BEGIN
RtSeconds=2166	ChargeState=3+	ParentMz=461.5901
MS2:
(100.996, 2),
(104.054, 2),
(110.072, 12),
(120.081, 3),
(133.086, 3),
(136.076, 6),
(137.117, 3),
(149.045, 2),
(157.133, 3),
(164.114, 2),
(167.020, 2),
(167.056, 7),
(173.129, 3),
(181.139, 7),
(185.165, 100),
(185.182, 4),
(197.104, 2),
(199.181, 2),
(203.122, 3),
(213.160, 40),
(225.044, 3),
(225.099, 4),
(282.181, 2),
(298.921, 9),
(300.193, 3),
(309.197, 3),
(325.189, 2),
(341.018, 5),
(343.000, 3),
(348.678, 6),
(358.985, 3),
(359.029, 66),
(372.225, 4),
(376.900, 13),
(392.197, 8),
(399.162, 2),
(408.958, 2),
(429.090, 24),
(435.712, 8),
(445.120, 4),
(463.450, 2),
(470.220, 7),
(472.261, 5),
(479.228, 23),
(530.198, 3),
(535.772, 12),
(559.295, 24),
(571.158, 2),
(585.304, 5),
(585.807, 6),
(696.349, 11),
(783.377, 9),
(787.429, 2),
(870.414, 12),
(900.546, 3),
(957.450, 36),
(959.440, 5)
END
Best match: unknown

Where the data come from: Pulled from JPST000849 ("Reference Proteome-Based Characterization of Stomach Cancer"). Sample origin: Homo sapiens. The sample: strain: SNU-1; material: cells; health: stomach cancer; fraction: fraction 7. For digestion, trypsin was used. Spectra from Q Exactive, fragmentation method HCD.